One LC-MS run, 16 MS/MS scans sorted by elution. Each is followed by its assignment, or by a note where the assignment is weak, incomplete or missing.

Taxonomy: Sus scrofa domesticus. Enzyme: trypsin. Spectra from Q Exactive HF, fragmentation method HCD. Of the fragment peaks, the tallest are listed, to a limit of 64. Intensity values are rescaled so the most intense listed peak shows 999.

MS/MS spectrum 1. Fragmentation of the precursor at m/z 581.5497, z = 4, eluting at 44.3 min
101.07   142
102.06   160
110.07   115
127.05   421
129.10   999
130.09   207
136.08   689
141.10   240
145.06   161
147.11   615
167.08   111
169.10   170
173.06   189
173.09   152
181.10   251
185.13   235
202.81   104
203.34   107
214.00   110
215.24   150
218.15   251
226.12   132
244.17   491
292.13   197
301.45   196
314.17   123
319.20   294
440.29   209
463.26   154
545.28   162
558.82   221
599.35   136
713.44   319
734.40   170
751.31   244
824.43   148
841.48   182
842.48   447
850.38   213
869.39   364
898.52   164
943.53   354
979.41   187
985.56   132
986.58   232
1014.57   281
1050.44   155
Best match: GDPTKVEEPQQESTASAKPVPK
Estimated probability: 0.90
Other possibilities: none
Modified residues: none
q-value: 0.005
Neutral mass: 2322.170 Da
Peaks accounted for: 101.07 [Q immonium]; 102.06 [E immonium]; 129.10 [y1-18]; 130.09 [y1-17]; 145.06 [a2]; 147.11 [y1]; 173.06 [b2]; 244.17 [y2]; 440.29 [y4]; 734.40 [y14^2]; 869.39 [b17-18^2]; 898.52 [y9]; 985.56 [y10]
Another precursor seems to contribute: IAEVDC[Carbamidomethyl]TAER, 2+, precursor 582.27. Ions: 185.13 [b2]; 314.17 [b3]; 751.31 [y6]; 850.38 [y7]; 979.41 [y8]

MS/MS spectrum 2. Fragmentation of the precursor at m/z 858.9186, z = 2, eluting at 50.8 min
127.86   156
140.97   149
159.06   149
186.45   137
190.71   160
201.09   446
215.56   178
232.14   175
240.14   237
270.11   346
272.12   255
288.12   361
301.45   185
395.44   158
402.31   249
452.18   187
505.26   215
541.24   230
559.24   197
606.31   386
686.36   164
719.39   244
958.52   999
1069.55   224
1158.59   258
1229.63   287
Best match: ASEAEAAEPAALTKDDK
Estimated probability: 0.90
Other possibilities: none
Modified residues: none
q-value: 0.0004
Neutral mass: 1715.823 Da
Peaks accounted for: 201.09 [internal-EA]; 240.14 [internal-PAA]; 270.11 [b3-18]; 272.12 [internal-AEA]; 288.12 [b3]; 505.26 [y4]; 559.24 [b6]; 606.31 [y5]; 719.39 [y6]; 958.52 [y9]; 1069.55 [y10-18]; 1158.59 [y11]; 1229.63 [y12]

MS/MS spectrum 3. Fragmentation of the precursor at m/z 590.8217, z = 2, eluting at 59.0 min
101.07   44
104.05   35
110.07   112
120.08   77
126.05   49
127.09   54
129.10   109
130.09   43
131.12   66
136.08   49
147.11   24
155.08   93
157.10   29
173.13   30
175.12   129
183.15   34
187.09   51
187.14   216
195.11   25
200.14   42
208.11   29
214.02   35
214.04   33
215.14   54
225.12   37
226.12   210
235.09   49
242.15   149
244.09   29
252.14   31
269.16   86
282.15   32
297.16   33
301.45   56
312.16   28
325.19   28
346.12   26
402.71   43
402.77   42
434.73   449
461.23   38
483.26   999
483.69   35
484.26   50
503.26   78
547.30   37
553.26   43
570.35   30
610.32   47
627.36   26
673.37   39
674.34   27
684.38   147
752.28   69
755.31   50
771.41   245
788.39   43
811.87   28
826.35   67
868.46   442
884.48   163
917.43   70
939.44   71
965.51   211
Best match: GPAAPLNVADQK
Estimated probability: 0.90
Other possibilities: none
Modified residues: none
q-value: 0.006
Neutral mass: 1179.629 Da
Peaks accounted for: 101.07 [Q immonium]; 127.09 [a2]; 129.10 [y1-18]; 130.09 [y1-17]; 147.11 [y1]; 155.08 [b2]; 208.11 [b3-18]; 226.12 [b3]; 269.16 [a4]; 297.16 [b4]; 461.23 [y4]; 674.34 [y6]; 884.48 [y8]

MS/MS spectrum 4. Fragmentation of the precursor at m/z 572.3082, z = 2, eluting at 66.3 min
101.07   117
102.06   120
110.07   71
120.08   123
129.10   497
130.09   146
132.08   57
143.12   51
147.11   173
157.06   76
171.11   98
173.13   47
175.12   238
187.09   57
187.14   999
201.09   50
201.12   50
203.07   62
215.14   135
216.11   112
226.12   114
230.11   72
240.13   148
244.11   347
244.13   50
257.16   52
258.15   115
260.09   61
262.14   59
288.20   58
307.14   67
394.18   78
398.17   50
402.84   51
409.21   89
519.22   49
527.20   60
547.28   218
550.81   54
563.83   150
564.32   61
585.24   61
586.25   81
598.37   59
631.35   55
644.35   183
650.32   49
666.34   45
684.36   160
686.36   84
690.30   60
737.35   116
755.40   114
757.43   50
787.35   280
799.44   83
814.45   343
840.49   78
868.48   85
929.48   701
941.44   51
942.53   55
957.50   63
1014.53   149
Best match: TIDGLNQNLR
Estimated probability: 0.99
Other possibilities: none
Modified residues: none
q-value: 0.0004
Neutral mass: 1142.602 Da
Peaks accounted for: 101.07 [Q immonium]; 175.12 [y1]; 187.14 [a2]; 215.14 [b2]; 288.20 [y2]; 644.35 [y5]; 757.43 [y6]; 814.45 [y7]; 929.48 [y8]
Another precursor seems to contribute: SDGFSIETC[Carbamidomethyl]K, 2+, precursor 572.25. Ions: 147.11 [y1]; 203.07 [b2]; 260.09 [b3]; 307.14 [y2]; 650.32 [y5]; 737.35 [y6]; 941.44 [y8]

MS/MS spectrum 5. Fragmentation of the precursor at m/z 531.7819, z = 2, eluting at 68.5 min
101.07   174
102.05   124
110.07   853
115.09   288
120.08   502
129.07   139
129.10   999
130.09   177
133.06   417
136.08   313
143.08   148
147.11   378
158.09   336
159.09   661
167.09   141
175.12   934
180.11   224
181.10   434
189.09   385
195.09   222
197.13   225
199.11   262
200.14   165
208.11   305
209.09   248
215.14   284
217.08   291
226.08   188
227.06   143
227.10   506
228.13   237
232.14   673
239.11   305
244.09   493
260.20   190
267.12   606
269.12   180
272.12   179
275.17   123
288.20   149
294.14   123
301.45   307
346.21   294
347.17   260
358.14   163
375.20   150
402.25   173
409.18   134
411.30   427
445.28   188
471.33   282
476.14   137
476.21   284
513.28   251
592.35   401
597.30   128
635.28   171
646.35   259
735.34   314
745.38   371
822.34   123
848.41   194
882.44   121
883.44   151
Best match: DQNIFVAQK
Estimated probability: 0.99
Other possibilities: none
Modified residues: none
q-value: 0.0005
Neutral mass: 1061.549 Da
Peaks accounted for: 101.07 [Q immonium]; 120.08 [F immonium]; 129.10 [y1-18]; 130.09 [y1-17]; 147.11 [y1]; 226.08 [b2-18]; 227.06 [b2-17]; 244.09 [b2]; 275.17 [y2]; 346.21 [y3]; 358.14 [b3]; 445.28 [y4]; 592.35 [y5]

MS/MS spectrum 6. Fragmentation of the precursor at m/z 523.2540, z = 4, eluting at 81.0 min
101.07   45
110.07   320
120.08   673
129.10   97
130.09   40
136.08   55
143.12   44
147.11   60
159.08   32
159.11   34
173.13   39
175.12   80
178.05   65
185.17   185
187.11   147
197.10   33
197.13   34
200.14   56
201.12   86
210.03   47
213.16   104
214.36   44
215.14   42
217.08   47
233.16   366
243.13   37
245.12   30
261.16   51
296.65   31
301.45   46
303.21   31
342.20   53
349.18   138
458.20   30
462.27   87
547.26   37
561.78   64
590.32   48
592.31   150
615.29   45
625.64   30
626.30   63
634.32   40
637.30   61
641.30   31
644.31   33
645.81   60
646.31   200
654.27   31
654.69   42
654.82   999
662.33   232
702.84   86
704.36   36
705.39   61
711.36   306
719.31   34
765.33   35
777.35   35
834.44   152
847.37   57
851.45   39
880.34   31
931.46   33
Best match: HSFSGVASVESASGEAFHVGK
Estimated probability: 0.90
Other possibilities: none
Modified residues: none
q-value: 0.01
Neutral mass: 2088.987 Da
Peaks accounted for: 110.07 [H immonium]; 120.08 [F immonium]; 129.10 [y1-18]; 130.09 [y1-17]; 147.11 [y1]; 187.11 [y2-17]; 197.10 [a2]; 303.21 [y3]; 615.29 [b6]; 702.84 [y14^2]; 931.46 [y9]

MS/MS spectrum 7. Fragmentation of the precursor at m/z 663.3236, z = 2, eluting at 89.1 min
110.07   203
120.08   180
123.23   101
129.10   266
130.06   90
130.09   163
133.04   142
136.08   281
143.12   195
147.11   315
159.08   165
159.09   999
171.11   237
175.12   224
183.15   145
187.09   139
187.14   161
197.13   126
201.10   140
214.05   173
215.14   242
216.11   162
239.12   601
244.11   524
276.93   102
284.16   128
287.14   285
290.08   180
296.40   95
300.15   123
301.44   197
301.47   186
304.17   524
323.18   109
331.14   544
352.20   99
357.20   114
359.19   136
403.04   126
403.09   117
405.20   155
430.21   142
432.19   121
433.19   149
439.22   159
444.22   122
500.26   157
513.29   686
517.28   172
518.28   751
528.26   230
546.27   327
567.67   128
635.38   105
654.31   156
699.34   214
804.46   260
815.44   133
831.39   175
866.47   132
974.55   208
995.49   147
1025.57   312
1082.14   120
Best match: GIC[Carbamidomethyl]EVISGAYEK
Estimated probability: 0.99
Other possibilities: none
Modified residues: carbamidomethylation on C3
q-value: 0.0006
Neutral mass: 1324.633 Da
Peaks accounted for: 129.10 [y1-18]; 130.09 [y1-17]; 133.04 [C(cam) immonium]; 136.08 [Y immonium]; 143.12 [a2]; 147.11 [y1]; 171.11 [b2]; 331.14 [b3]; 439.22 [y3]; 654.31 [y6]; 866.47 [y8]; 995.49 [y9]

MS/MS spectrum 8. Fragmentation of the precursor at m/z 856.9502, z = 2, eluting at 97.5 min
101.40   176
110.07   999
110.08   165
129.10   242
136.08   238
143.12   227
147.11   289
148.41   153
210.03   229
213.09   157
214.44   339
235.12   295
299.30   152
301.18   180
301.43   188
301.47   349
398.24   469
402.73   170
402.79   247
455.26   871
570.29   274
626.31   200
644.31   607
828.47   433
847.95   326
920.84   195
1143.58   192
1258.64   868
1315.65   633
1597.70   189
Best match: GRPFADVLSLSDGPPGK
Estimated probability: 0.90
Other possibilities: none
Modified residues: none
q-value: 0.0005
Neutral mass: 1711.886 Da
Peaks accounted for: 129.10 [y1-18]; 147.11 [y1]; 301.18 [y3]; 398.24 [y4]; 455.26 [y5]; 570.29 [y6]; 626.31 [b6-18]; 644.31 [b6]; 847.95 [precursor-18^2]; 1258.64 [b12]; 1315.65 [b13]

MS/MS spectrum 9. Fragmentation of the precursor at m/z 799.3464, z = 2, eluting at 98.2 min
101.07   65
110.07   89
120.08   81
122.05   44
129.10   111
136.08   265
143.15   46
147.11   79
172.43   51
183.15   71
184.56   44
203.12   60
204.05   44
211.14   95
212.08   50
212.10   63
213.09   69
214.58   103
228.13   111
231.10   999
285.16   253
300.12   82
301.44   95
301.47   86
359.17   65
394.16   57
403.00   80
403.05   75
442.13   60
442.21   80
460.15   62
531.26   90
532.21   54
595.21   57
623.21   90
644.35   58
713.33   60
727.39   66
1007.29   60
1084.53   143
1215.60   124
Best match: MVQTALTPDSC[Carbamidomethyl]YPD
Estimated probability: 0.90
Other possibilities: none
Modified residues: carbamidomethylation on C11
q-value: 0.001
Neutral mass: 1596.678 Da
Peaks accounted for: 101.07 [Q immonium]; 136.08 [Y immonium]; 203.12 [a2]; 213.09 [y2-18]; 228.13 [internal-VQ]; 231.10 [y2]; 300.12 [internal-PDS]; 359.17 [b3]; 394.16 [y3]; 442.21 [b4-18]; 460.15 [internal-PDSC[Carbamidomethyl]]; 531.26 [b5]; 623.21 [y5-18]; 644.35 [b6]; 727.39 [b7-18]

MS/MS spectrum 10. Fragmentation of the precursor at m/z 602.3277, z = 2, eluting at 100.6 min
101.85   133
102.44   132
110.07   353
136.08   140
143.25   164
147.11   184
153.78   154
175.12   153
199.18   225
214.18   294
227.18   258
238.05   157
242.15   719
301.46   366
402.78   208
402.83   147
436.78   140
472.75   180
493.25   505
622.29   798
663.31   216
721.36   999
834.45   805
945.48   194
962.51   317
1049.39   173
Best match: GALQLVEGNFR
Estimated probability: 0.99
Other possibilities: none
Modified residues: none
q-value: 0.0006
Neutral mass: 1202.641 Da
Peaks accounted for: 175.12 [y1]; 242.15 [b3]; 472.75 [y8-18^2]; 493.25 [y4]; 622.29 [y5]; 721.36 [y6]; 834.45 [y7]; 945.48 [y8-17]; 962.51 [y8]

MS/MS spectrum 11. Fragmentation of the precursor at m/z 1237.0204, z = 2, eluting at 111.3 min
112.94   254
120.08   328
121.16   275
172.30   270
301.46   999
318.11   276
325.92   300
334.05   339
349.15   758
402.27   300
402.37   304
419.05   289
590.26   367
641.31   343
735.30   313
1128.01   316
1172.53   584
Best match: NSFYVGTC[Carbamidomethyl]QDEPEQLDDWNR
Estimated probability: 0.60
Other possibilities: other [0.40]
Neutral mass: 2472.026 Da
Peaks accounted for: 120.08 [F immonium]; 349.15 [b3]; 590.26 [y4]; 1172.53 [y9]

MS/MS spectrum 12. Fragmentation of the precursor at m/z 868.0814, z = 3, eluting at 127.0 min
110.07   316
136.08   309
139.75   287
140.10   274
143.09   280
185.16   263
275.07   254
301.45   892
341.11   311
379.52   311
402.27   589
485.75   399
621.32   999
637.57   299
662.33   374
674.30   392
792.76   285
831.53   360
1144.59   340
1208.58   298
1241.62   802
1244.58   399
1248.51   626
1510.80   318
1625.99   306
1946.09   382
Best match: RWMEAC[Carbamidomethyl]LGEDLPPTTELEEGLR
Estimated probability: 0.60
Other possibilities: other [0.40]
Neutral mass: 2601.222 Da
Peaks accounted for: 621.32 [y11^2]; 674.30 [b5]; 1144.59 [y10]; 1241.62 [y11]; 1248.51 [b10]

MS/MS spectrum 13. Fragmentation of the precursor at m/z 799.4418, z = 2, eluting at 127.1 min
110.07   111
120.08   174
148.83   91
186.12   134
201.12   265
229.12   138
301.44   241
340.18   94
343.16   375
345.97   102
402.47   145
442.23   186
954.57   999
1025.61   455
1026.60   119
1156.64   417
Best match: DLNVMAPGLTIQAVR
Estimated probability: 0.90
Other possibilities: none
Modified residues: none
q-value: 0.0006
Neutral mass: 1596.869 Da
Peaks accounted for: 201.12 [a2]; 229.12 [b2]; 343.16 [b3]; 442.23 [b4]; 954.57 [y9]; 1025.61 [y10]; 1156.64 [y11]

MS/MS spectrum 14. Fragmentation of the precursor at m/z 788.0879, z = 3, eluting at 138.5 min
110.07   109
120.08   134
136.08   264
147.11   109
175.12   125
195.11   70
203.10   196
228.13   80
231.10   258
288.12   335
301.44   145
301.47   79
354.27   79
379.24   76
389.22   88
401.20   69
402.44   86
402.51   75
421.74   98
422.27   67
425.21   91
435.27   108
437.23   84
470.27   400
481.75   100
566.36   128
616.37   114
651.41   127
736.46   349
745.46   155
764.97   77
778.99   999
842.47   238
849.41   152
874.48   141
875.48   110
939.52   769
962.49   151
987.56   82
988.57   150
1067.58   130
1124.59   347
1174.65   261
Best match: M[Oxidation]KIPFTDIYIGGAPPEILQSR
Estimated probability: 0.90
Other possibilities: none
Modified residues: oxidation on M1
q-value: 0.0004
Neutral mass: 2361.242 Da
Peaks accounted for: 120.08 [F immonium]; 136.08 [Y immonium]; 175.12 [y1]; 195.11 [b3^2]; 228.13 [internal-IGG]; 389.22 [b3]; 421.74 [y7^2]; 425.21 [b7^2]; 470.27 [y8^2]; 481.75 [b8^2]; 616.37 [y5]; 842.47 [y7]; 849.41 [b7]; 939.52 [y8]; 962.49 [b8]; 1067.58 [y10]; 1124.59 [y11]; 1174.65 [b10-64]

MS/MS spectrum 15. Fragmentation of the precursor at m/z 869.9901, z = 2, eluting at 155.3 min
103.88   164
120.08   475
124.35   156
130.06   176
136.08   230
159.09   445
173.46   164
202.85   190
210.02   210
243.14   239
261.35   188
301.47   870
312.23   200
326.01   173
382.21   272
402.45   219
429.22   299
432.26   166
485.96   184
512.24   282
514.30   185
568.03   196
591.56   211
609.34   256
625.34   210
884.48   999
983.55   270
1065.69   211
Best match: LEWLTLVPNAVNLEK
Estimated probability: 0.90
Other possibilities: none
Modified residues: none
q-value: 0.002
Neutral mass: 1737.966 Da
Peaks accounted for: 159.09 [W immonium]; 243.14 [b2]; 382.21 [internal-VPNA]; 429.22 [b3]; 514.30 [internal-WLTL]; 609.34 [internal-PNAVNL]; 625.34 [b5-18]; 884.48 [y8]; 983.55 [y9]

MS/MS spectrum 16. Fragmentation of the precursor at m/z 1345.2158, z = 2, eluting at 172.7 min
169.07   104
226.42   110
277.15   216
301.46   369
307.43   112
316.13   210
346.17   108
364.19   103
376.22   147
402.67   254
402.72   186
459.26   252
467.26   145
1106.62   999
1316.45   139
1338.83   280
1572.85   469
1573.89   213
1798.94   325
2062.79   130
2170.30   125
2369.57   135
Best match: YLVWESLPEPGQAIPTYAVTSVLR
Estimated probability: 0.60
Other possibilities: other [0.40]
Neutral mass: 2688.417 Da
Peaks accounted for: 277.15 [b2]; 316.13 [internal-WE]; 376.22 [b3]; 467.26 [internal-PGQAI]; 1106.62 [y10]; 1572.85 [y15]; 1798.94 [y17]